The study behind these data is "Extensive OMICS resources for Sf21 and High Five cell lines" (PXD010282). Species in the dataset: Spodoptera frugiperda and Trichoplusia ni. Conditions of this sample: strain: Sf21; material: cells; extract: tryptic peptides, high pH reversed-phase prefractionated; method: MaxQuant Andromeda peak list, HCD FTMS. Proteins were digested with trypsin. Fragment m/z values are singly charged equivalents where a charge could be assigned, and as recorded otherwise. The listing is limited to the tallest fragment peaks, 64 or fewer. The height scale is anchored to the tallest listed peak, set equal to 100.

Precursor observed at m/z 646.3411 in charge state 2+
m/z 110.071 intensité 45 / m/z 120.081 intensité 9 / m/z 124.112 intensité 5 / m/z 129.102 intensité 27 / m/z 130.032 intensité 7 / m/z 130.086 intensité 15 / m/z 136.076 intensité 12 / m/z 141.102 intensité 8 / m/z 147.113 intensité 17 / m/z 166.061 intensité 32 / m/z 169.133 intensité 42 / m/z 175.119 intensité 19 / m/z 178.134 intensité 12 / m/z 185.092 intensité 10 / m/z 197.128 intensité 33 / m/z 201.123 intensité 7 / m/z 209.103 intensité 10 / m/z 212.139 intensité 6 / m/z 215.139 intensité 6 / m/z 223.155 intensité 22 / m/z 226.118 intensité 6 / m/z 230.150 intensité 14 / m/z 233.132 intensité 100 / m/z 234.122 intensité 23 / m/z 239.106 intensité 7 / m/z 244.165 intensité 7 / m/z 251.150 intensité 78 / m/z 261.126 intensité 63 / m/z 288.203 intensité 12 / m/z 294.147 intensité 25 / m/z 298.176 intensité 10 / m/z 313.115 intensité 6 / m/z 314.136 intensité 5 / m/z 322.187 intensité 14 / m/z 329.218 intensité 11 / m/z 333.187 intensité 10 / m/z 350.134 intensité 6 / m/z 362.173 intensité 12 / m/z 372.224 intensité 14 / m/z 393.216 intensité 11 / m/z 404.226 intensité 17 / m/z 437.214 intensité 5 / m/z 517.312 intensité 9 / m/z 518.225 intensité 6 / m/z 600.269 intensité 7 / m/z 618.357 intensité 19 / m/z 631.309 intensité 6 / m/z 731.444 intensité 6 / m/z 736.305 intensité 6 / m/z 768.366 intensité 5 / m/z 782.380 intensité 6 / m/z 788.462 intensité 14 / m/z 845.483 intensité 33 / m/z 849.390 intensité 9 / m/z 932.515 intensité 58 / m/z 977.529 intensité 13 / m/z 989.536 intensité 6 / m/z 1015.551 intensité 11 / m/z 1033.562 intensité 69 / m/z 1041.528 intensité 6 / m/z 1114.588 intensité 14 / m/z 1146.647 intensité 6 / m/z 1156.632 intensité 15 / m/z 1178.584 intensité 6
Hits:
1) LHADYLSVVM[+15.9949]K (prob. 99%)
Calculated monoisotopic mass: 1290.6642 Da
Matched intensity: 31%
Cleavages seen: 7 of 10
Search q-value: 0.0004
Protein match: Putative exosome complex component RRP41 (LOC118279205, A0A2H1VYM7)
Position in protein: 215-225
Matched peaks: 110.07: immonium H | 129.10: y1-H2O+ | 130.09: y1-NH3+ | 136.08: immonium Y | 147.11: y1+ | 223.16: a2+ | 230.15: y2-CH4SO+ | 251.15: b2+ | 294.15: y2+ | 322.19: b3+ | 329.22: y3-CH4SO+ | 350.13: ADY internal | 393.22: y3+ | 437.21: b4+ | 782.38: b7-H2O+ | 977.53: y9-CH4SO+ | 1041.53: y9+ | 1114.59: y10-CH4SO+ | 1178.58: y10+